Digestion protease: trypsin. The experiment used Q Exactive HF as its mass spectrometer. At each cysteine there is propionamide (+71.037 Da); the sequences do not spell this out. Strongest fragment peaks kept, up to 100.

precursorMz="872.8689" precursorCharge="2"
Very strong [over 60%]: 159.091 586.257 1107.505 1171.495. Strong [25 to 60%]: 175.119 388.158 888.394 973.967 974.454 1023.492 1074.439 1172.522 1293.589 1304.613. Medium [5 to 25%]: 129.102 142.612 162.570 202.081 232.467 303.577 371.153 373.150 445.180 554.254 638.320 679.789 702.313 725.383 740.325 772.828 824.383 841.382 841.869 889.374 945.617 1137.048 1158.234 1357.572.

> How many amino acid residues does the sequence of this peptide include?
14 residues.

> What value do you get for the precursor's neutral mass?
It comes to 1743.723 Da, via (m/z − 1.00728) × 2.

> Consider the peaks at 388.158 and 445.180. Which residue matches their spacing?
Observed 57.022, residue mass 57.021, matched to glycine (G).

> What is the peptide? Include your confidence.
NSWGEPWGEHGWM[Oxidation]R [confident, 99%]

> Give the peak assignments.
159.091	imm(W)
175.119	y1
202.081	b2
373.150	internal WGE
388.158	b3
445.180	b4
554.254	y9-CH4SO 2+
586.257	y9 2+
702.313	y5
1074.439	y8
1107.505	y9-CH4SO
1171.495	y9
1357.572	y11

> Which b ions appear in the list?
b2, b3 and b4.

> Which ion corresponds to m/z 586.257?
m/z 586.257 represents y9 2+, namely the last 9 residues (PWGEHGWMR), charge 2+.

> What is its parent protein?
Cathepsin Z (CTSZ, P05689), residues 262 to 275.